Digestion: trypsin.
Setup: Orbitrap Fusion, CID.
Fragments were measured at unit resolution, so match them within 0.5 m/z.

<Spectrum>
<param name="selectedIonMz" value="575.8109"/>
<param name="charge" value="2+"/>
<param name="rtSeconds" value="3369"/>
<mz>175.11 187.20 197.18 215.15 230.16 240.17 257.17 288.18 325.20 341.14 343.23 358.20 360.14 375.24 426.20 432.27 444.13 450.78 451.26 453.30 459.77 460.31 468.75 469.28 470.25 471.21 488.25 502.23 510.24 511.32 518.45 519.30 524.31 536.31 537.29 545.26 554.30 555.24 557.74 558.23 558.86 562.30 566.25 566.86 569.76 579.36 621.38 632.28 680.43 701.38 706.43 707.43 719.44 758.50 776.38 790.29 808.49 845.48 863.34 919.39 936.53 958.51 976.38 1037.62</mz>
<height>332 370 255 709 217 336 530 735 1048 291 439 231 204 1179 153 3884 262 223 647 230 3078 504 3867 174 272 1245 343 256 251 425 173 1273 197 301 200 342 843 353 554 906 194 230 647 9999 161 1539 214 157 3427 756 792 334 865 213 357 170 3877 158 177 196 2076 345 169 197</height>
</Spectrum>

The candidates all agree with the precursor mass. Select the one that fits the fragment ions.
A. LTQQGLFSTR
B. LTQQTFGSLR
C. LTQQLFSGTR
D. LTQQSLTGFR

Answer: B
Matching b and y ions: 13 for A, 19 for B, 13 for C and 13 for D.

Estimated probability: 99%
What each peak is: 566.86 [precursor-H2O++], 432.27 [y4], 808.49 [y7], 468.75 [y8++], 680.43 [y6], 459.77 [y8-H2O++], 936.53 [y8], 579.36 [y5], 519.30 [y9++], 471.21 [b4], 375.24 [y3], 325.20 [b3-H2O], 719.44 [b6], 554.30 [b5-H2O], 701.38 [b6-H2O], 288.18 [y2], 215.15 [b2], 343.23 [b3], 187.20 [a2], 776.38 [b7], 958.51 [b9-H2O], 175.11 [y1], 197.18 [b2-H2O], 358.20 [y3-NH3], 453.30 [b4-H2O], 562.30 [y5-NH3], 758.50 [b7-H2O], 845.48 [b8-H2O]